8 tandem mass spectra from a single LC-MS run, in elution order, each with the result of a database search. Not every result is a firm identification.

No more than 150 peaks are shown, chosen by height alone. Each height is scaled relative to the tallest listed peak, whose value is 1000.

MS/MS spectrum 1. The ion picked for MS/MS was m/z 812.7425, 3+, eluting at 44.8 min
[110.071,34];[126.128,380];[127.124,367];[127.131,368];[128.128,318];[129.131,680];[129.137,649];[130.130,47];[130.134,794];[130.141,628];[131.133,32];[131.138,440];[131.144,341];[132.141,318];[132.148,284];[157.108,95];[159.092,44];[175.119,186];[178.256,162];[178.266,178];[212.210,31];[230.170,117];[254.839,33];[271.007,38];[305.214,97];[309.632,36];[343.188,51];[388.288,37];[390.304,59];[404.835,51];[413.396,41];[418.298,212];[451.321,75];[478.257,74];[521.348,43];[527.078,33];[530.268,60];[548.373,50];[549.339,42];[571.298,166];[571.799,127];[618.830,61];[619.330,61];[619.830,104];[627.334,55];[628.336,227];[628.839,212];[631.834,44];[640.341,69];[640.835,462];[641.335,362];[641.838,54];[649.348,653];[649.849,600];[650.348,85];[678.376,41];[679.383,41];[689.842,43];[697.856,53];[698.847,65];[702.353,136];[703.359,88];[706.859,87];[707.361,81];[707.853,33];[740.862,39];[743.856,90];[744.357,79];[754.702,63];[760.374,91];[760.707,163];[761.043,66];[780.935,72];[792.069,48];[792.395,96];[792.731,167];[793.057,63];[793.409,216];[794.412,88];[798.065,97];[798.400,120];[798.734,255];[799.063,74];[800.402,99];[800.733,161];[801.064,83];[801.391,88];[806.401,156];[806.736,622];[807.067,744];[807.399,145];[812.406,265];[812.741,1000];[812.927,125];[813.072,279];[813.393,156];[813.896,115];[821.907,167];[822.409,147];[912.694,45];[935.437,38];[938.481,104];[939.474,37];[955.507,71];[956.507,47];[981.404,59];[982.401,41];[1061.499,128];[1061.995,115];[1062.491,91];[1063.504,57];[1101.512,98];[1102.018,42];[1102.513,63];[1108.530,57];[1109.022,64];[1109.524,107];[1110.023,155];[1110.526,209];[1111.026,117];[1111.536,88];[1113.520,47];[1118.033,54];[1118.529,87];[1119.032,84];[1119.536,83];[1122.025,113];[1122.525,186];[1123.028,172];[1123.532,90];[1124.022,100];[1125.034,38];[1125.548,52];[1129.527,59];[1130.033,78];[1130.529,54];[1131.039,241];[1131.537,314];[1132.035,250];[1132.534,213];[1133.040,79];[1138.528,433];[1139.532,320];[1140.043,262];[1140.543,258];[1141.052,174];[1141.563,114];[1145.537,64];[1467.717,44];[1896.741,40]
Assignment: [TMTpro]-LMEDTEDWRPRPGTGQSR isolated at M+1
Reliability: 99%
Other contenders: none found
Peak labels: 175.119 y1, 702.353 y7, 955.507 y9, 478.257 y9 2+, 649.348 y11 2+, 706.859 y12 2+, 821.907 y14 2+, 418.298 b1, 549.339 b2, 678.376 b3, 793.409 b4, 1138.528 b7, 740.862 b9 2+, 157.108 y1-H2O, 530.268 y5-H2O, 938.481 y9-NH3, 640.341 y11-H2O 2+, 640.835 y11-NH3 2+, 697.856 y12-H2O 2+, 390.304 a1, 521.348 a2, 1110.526 a7, 806.401 prec-H2O 3+, 806.736 prec-NH3 3+, 812.406 prec 3+, 343.188 internal WR, 159.092 imm W, 305.214 tag ion, 126.128 tag reporter, 127.124 tag reporter, 127.131 tag reporter, 128.128 tag reporter, 129.131 tag reporter, 129.137 tag reporter, 130.130 tag reporter, 130.134 tag reporter, 130.141 tag reporter, 131.133 tag reporter, 131.138 tag reporter, 131.144 tag reporter, 132.141 tag reporter, 132.148 tag reporter, 641.335 y11-NH3 2+ isotope, 641.838 y11-NH3 2+ 2nd isotope, 649.849 y11 2+ isotope, 650.348 y11 2+ 2nd isotope, 679.383 b3 isotope, 703.359 y7 isotope, 707.361 y12 2+ isotope, 794.412 b4 isotope, 807.067 prec-NH3 3+ isotope, 807.399 prec-NH3 3+ 2nd isotope, 812.741 prec 3+ isotope, 813.072 prec 3+ 2nd isotope, 822.409 y14 2+ isotope, 956.507 y9 isotope, 1111.536 a7 isotope, 1139.532 b7 isotope, 1140.543 b7 2nd isotope

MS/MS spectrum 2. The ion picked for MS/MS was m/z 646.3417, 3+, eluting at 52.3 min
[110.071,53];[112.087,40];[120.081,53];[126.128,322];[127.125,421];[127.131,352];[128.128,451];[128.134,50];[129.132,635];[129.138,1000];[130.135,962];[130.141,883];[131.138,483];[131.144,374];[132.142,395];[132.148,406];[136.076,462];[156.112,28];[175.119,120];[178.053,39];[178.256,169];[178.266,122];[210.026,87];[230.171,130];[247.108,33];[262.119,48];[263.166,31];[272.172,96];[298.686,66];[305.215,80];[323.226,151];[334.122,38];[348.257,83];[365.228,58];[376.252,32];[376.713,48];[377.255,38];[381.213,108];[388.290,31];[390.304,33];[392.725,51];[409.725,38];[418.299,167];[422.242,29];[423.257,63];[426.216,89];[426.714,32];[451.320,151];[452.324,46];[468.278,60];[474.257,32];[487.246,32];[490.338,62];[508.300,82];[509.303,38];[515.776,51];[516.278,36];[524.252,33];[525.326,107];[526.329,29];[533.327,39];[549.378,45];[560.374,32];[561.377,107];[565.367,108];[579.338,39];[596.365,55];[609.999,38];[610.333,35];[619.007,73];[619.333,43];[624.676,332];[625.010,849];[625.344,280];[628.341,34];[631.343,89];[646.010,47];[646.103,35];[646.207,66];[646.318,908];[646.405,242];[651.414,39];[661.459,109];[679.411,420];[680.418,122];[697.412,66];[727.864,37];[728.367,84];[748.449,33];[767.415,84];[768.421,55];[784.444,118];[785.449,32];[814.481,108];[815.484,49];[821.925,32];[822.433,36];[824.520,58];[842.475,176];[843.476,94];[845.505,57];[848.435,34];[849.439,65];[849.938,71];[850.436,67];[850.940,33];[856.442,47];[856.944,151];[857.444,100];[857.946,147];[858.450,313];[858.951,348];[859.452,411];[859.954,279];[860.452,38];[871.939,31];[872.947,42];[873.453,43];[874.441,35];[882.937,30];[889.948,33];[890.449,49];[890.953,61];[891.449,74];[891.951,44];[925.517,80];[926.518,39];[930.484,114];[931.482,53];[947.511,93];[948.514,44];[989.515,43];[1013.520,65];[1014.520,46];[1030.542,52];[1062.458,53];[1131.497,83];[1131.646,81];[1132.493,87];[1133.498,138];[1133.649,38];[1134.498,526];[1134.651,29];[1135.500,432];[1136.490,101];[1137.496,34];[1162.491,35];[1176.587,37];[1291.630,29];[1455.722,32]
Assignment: [TMTpro]-LFNYM[Oxidation]YSTAPRPR isolated at M+1
Reliability: 99%
Other contenders: none found
Peak labels: 175.119 y1, 272.172 y2, 525.326 y4, 263.166 y4 2+, 596.365 y5, 298.686 y5 2+, 697.412 y6, 784.444 y7, 392.725 y7 2+, 947.511 y8, 474.257 y8 2+, 418.299 b1, 565.367 b2, 679.411 b3, 842.475 b4, 989.515 b5, 508.300 y4-NH3, 579.338 y5-NH3, 767.415 y7-NH3, 930.484 y8-NH3, 1030.542 y9-CH4SO, 925.517 b5-CH4SO, 872.947 b12-NH3 2+, 390.304 a1, 651.414 a3, 814.481 a4, 624.676 prec-CH4SO 3+, 646.010 prec 3+, 112.087 imm R-NH3, 120.081 imm F, 136.076 imm Y, 305.215 tag ion, 126.128 tag reporter, 127.125 tag reporter, 127.131 tag reporter, 128.128 tag reporter, 128.134 tag reporter, 129.132 tag reporter, 129.138 tag reporter, 130.135 tag reporter, 130.141 tag reporter, 131.138 tag reporter, 131.144 tag reporter, 132.142 tag reporter, 132.148 tag reporter, 509.303 y4-NH3 isotope, 526.329 y4 isotope, 625.010 prec-CH4SO 3+ isotope, 625.344 prec-CH4SO 3+ 2nd isotope, 680.418 b3 isotope, 768.421 y7-NH3 isotope, 785.449 y7 isotope, 815.484 a4 isotope, 843.476 b4 isotope, 873.453 b12-NH3 2+ isotope, 926.518 b5-CH4SO isotope, 931.482 y8-NH3 isotope, 948.514 y8 isotope

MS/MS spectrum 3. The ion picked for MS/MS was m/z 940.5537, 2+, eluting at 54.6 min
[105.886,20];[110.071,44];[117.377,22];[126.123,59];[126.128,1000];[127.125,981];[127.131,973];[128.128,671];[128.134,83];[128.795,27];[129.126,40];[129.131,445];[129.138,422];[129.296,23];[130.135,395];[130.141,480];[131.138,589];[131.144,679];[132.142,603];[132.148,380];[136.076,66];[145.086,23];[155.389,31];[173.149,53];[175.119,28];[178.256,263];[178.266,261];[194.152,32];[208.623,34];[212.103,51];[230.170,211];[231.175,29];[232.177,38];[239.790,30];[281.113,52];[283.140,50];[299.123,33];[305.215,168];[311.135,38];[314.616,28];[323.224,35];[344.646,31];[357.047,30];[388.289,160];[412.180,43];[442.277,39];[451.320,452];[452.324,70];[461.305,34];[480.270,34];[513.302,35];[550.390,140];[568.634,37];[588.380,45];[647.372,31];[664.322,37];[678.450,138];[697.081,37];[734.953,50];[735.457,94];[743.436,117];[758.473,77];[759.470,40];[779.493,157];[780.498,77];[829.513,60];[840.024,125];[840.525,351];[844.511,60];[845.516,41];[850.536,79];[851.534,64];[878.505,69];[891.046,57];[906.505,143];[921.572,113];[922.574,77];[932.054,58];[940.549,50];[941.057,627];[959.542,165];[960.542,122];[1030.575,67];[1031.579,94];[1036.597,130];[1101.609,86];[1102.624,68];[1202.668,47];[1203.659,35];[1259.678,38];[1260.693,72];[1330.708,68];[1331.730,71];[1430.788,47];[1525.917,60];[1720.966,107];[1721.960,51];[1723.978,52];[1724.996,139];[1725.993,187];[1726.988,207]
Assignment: [TMTpro]-TPIK[Succinyl]DAATGAVK[TMTpro]
Reliability: 90%
Other contenders: none found
Peak labels: 451.320 y1, 550.390 y2, 678.450 y4, 779.493 y5, 850.536 y6, 921.572 y7, 1036.597 y8, 844.511 b4, 959.542 b5, 1030.575 b6, 1101.609 b7, 1202.668 b8, 1259.678 b9, 1330.708 b10, 932.054 prec-NH3 2+, 940.549 prec 2+, 305.215 tag ion, 126.123 tag reporter, 126.128 tag reporter, 127.125 tag reporter, 127.131 tag reporter, 128.128 tag reporter, 128.134 tag reporter, 129.126 tag reporter, 129.131 tag reporter, 129.138 tag reporter, 130.135 tag reporter, 130.141 tag reporter, 131.138 tag reporter, 131.144 tag reporter, 132.142 tag reporter, 132.148 tag reporter, 452.324 y1 isotope, 780.498 y5 isotope, 845.516 b4 isotope, 851.534 y6 isotope, 922.574 y7 isotope, 960.542 b5 isotope

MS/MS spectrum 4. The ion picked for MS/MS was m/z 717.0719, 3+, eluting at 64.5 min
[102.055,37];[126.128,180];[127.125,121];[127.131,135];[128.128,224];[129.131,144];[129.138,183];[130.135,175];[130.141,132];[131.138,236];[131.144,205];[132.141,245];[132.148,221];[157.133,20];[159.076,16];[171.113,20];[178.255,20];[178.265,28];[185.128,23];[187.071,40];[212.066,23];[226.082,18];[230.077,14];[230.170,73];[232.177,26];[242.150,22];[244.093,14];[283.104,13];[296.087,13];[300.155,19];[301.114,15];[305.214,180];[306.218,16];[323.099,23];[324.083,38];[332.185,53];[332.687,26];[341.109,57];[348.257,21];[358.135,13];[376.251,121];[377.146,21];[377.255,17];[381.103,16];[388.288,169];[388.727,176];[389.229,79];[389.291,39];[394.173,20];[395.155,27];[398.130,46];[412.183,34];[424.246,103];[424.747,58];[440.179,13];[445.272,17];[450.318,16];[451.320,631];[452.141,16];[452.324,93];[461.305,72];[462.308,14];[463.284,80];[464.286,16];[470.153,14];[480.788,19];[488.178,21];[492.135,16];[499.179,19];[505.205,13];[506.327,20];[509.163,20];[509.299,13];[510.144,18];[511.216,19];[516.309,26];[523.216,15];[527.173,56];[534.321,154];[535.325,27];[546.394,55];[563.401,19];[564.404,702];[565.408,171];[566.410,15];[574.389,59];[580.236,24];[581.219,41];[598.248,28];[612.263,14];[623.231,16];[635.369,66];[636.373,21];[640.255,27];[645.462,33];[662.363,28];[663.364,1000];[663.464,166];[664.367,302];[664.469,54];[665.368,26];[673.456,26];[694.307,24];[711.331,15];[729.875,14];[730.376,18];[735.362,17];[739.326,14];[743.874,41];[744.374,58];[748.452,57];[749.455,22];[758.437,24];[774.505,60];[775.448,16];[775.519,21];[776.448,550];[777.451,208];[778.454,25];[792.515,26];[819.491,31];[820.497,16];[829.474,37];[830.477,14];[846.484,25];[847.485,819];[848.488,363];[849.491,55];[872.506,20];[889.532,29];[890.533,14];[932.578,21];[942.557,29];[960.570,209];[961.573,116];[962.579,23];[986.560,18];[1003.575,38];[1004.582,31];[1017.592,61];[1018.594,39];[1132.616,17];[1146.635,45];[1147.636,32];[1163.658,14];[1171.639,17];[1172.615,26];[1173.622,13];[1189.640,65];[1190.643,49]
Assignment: [TMTpro]-ASAELALGENN[Ammonia-loss]EVLK[TMTpro]
Reliability: 55%
Other contenders: [TMTpro]-ASAELALGEN[Ammonia-loss]NEVLK[TMTpro] [20%]
Peak labels under the best match: 451.320 y1, 564.404 y2, 792.515 y4, 889.532 y5, 445.272 y5 2+, 1003.575 y6, 1132.616 y7, 1189.640 y8, 376.251 b1, 463.284 b2, 534.321 b3, 663.364 b4, 776.448 b5, 847.485 b6, 960.570 b7, 1017.592 b8, 1146.635 b9, 546.394 y2-H2O, 645.462 y3-H2O, 774.505 y4-H2O, 872.506 y5-NH3, 1171.639 y8-H2O, 1172.615 y8-NH3, 516.309 b3-H2O, 758.437 b5-H2O, 829.474 b6-H2O, 942.557 b7-H2O, 348.257 a1, 506.327 a3, 635.369 a4, 748.452 a5, 819.491 a6, 932.578 a7, 157.133 internal LA-CO, 159.076 internal SA, 171.113 internal LG, 185.128 internal LA, 187.071 internal GE, 212.066 internal NN[Ammonia-loss], 226.082 internal EN-H2O, 242.150 internal ALG, 244.093 internal EN, 283.104 internal GEN-H2O, 300.155 internal LGE, 301.114 internal GEN, 323.099 internal ENN[Ammonia-loss]-H2O, 341.109 internal ENN[Ammonia-loss], 398.130 internal GENN[Ammonia-loss], 440.179 internal NN[Ammonia-loss]EV, 470.153 internal ENN[Ammonia-loss]E, 102.055 imm E, 305.214 tag ion, 126.128 tag reporter, 127.125 tag reporter, 127.131 tag reporter, 128.128 tag reporter, 129.131 tag reporter, 129.138 tag reporter, 130.135 tag reporter, 130.141 tag reporter, 131.138 tag reporter, 131.144 tag reporter, 132.141 tag reporter, 132.148 tag reporter, 306.218 tag ion isotope, 377.255 b1 isotope, 452.324 y1 isotope, 464.286 b2 isotope, 535.325 b3 isotope, 565.408 y2 isotope, 566.410 y2 2nd isotope, 636.373 a4 isotope, 664.367 b4 isotope, 665.368 b4 2nd isotope, 749.455 a5 isotope, 777.451 b5 isotope, 778.454 b5 2nd isotope, 820.497 a6 isotope, 830.477 b6-H2O isotope, 848.488 b6 isotope, 849.491 b6 2nd isotope, 890.533 y5 isotope, 961.573 b7 isotope, 962.579 b7 2nd isotope, 1004.582 y6 isotope, 1018.594 b8 isotope, 1147.636 b9 isotope, 1173.622 y8-NH3 isotope, 1190.643 y8 isotope

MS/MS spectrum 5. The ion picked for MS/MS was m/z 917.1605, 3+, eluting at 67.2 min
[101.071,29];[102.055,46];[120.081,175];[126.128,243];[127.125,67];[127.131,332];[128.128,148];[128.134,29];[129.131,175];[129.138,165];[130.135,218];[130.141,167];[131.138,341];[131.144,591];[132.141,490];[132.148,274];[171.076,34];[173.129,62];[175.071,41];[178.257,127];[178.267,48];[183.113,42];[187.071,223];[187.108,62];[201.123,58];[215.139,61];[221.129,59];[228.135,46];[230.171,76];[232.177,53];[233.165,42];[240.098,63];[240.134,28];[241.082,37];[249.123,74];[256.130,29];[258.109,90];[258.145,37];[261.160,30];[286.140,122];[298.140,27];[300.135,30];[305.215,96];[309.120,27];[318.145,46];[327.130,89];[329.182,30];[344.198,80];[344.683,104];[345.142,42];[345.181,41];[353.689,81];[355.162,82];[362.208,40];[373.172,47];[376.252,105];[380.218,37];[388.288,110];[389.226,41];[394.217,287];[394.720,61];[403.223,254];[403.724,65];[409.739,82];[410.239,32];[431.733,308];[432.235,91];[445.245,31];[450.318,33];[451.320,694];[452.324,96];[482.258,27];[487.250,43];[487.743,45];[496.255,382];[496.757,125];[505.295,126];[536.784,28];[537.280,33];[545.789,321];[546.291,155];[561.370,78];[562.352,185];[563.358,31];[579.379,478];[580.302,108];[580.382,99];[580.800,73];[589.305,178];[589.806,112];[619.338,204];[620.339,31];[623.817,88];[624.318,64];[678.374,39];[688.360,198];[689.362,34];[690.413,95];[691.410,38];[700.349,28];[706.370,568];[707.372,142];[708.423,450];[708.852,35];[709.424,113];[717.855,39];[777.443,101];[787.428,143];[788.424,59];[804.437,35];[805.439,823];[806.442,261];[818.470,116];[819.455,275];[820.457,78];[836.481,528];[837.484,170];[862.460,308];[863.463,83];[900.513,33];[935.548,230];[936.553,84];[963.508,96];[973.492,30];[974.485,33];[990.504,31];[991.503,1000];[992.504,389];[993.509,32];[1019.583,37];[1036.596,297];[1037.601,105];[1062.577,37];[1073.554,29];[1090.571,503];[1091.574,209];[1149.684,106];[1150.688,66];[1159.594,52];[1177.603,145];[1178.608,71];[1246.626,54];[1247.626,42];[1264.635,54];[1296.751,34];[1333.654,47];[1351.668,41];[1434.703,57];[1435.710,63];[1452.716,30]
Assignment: [TMTpro]-AENSVGEVSSSTFLTVQEQK[TMTpro] isolated at M+1
Reliability: 99%
Other contenders: none found
Peak labels: 451.320 y1, 579.379 y2, 708.423 y3, 836.481 y4, 935.548 y5, 1036.596 y6, 1149.684 y7, 1296.751 y8, 376.252 b1, 505.295 b2, 619.338 b3, 706.370 b4, 805.439 b5, 862.460 b6, 991.503 b7, 1090.571 b8, 1177.603 b9, 1264.635 b10, 1351.668 b11, 1452.716 b12, 561.370 y2-H2O, 562.352 y2-NH3, 690.413 y3-H2O, 818.470 y4-H2O, 819.455 y4-NH3, 409.739 y4-H2O 2+, 963.508 y15-H2O 2+, 688.360 b4-H2O, 787.428 b5-H2O, 973.492 b7-H2O, 974.485 b7-NH3, 1073.554 b8-NH3, 1159.594 b9-H2O, 1246.626 b10-H2O, 1333.654 b11-H2O, 1434.703 b12-H2O, 678.374 a4, 777.443 a5, 1062.577 a8, 173.129 internal TV-CO, 175.071 internal SS, 183.113 internal TV-H2O, 187.071 internal GE, 187.108 internal SV, 201.123 internal TV, 215.139 internal LT, 221.129 internal TF-CO, 228.135 internal VQ, 233.165 internal FL-CO, 240.098 internal QE-H2O, 249.123 internal TF, 258.109 internal QE, 261.160 internal FL, 286.140 internal VGE, 329.182 internal TVQ, 344.198 internal TFL-H2O, 362.208 internal TFL, 373.172 internal SVGE, 101.071 imm Q, 102.055 imm E, 120.081 imm F, 305.215 tag ion, 126.128 tag reporter, 127.125 tag reporter, 127.131 tag reporter, 128.128 tag reporter, 128.134 tag reporter, 129.131 tag reporter, 129.138 tag reporter, 130.135 tag reporter, 130.141 tag reporter, 131.138 tag reporter, 131.144 tag reporter, 132.141 tag reporter, 132.148 tag reporter, 410.239 y4-H2O 2+ isotope, 452.324 y1 isotope, 563.358 y2-NH3 isotope, 580.382 y2 isotope, 620.339 b3 isotope, 689.362 b4-H2O isotope, 691.410 y3-H2O isotope, 707.372 b4 isotope, 709.424 y3 isotope, 806.442 b5 isotope, 820.457 y4-NH3 isotope, 837.484 y4 isotope, 863.463 b6 isotope, 936.553 y5 isotope, 992.504 b7 isotope, 993.509 b7 2nd isotope, 1037.601 y6 isotope, 1091.574 b8 isotope, 1150.688 y7 isotope, 1178.608 b9 isotope, 1247.626 b10-H2O isotope, 1435.710 b12-H2O isotope

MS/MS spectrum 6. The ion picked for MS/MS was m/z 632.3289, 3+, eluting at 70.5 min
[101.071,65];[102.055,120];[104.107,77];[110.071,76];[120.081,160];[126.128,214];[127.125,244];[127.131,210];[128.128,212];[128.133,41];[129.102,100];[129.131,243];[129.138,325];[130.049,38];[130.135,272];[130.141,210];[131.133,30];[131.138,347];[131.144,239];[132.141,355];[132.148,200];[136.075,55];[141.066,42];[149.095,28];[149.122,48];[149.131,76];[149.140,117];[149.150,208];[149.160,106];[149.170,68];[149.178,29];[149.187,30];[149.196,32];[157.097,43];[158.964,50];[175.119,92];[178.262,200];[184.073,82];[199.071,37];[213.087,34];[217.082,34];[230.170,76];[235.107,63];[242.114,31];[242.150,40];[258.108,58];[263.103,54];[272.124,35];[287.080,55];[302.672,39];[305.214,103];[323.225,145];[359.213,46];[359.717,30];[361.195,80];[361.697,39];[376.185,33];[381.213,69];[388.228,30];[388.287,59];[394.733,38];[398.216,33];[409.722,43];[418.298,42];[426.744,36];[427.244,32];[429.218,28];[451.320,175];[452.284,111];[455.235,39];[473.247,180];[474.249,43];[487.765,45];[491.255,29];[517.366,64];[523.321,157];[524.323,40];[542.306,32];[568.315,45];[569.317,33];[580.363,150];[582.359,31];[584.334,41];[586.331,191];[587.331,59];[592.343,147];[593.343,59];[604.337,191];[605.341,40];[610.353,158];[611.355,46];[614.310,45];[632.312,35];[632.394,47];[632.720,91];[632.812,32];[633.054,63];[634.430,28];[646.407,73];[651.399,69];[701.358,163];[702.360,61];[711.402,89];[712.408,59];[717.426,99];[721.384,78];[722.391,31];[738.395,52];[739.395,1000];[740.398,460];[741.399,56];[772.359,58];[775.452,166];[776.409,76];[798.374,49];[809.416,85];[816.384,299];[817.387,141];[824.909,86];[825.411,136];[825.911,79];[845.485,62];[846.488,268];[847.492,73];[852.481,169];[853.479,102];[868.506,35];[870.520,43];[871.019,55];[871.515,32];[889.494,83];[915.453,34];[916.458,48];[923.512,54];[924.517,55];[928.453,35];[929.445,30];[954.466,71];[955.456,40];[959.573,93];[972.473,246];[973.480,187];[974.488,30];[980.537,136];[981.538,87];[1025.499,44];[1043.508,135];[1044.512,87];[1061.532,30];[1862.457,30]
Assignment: unidentified

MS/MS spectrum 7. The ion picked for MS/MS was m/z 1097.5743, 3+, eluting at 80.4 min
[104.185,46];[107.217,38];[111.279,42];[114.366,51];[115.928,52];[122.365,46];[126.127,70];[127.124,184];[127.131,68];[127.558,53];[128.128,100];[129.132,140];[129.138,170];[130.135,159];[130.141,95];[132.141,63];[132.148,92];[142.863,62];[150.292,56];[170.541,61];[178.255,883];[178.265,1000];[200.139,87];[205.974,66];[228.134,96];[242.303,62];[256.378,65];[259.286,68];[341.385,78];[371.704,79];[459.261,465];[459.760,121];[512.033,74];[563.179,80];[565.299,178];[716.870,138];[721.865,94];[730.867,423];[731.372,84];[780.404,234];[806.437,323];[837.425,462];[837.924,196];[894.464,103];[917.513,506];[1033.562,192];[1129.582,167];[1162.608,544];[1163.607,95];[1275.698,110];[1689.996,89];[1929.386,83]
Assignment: [TMTpro]-IRNNDPDTTEVNLNNIENITTQTLSR isolated at M+1
Reliability: 90%
Other contenders: none found
Peak labels: 806.437 y7, 1033.562 y9, 1162.608 y10, 1275.698 y11, 917.513 b5, 459.261 b5 2+, 1129.582 b7, 565.299 b7 2+, 730.867 b10 2+, 780.404 b11 2+, 837.425 b12 2+, 721.865 b10-H2O 2+, 200.139 internal NL-CO, 228.134 internal NL, 126.127 tag reporter, 127.124 tag reporter, 127.131 tag reporter, 128.128 tag reporter, 129.132 tag reporter, 129.138 tag reporter, 130.135 tag reporter, 130.141 tag reporter, 132.141 tag reporter, 132.148 tag reporter, 459.760 b5 2+ isotope, 731.372 b10 2+ isotope, 837.924 b12 2+ isotope, 1163.607 y10 isotope

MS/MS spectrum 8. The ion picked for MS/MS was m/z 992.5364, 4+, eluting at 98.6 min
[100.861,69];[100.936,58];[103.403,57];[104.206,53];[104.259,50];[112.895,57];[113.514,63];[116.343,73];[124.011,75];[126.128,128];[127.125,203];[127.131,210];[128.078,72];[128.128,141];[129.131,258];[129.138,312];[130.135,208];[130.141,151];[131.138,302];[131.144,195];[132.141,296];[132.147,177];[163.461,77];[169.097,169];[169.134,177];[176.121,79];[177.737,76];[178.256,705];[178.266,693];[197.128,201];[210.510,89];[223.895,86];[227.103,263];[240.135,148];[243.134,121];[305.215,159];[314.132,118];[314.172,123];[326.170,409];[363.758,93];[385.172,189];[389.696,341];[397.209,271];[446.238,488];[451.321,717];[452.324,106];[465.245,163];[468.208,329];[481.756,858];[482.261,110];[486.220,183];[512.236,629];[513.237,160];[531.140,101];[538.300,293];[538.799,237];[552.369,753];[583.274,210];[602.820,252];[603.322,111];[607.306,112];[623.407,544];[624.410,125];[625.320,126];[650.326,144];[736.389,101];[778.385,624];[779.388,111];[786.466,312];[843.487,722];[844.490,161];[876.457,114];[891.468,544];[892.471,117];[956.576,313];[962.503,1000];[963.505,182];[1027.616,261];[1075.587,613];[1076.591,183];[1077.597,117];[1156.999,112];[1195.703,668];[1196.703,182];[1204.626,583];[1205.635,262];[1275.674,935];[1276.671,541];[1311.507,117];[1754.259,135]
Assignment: [TMTpro]-C[Carbamidomethyl]GQQLAIEAPVEADLVSTVPESATPAALGYATK[TMTpro] isolated at M+1
Reliability: 99%
Other contenders: none found
Peak labels: 451.321 y1, 552.369 y2, 623.407 y3, 786.466 y4, 843.487 y5, 956.576 y6, 1027.616 y7, 1195.703 y9, 465.245 b1, 650.326 b3, 778.385 b4, 891.468 b5, 962.503 b6, 1075.587 b7, 1204.626 b8, 1275.674 b9, 169.097 internal AP, 169.134 internal PV-CO, 197.128 internal PV, 227.103 internal PE, 240.135 internal PAA, 243.134 internal IE, 314.132 internal PES, 314.172 internal AIE, 326.170 internal PVE, 385.172 internal PESA, 397.209 internal EAPV, 486.220 internal PESAT, 512.236 internal PVEAD, 583.274 internal PESATP, 625.320 internal PVEADL, 305.215 tag ion, 126.128 tag reporter, 127.125 tag reporter, 127.131 tag reporter, 128.128 tag reporter, 129.131 tag reporter, 129.138 tag reporter, 130.135 tag reporter, 130.141 tag reporter, 131.138 tag reporter, 131.144 tag reporter, 132.141 tag reporter, 132.147 tag reporter, 452.324 y1 isotope, 513.237 internal PVEAD isotope, 624.410 y3 isotope, 779.388 b4 isotope, 844.490 y5 isotope, 892.471 b5 isotope, 963.505 b6 isotope, 1076.591 b7 isotope, 1077.597 b7 2nd isotope, 1196.703 y9 isotope, 1205.635 b8 isotope, 1276.671 b9 isotope

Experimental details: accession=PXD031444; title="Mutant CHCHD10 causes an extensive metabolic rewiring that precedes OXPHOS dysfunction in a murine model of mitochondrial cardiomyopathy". Source species: Mus musculus. Sample conditions: material: heart. The proteins were cleaved with trypsin. Fragment spectra were generated by HCD and measured on Orbitrap Fusion Lumos.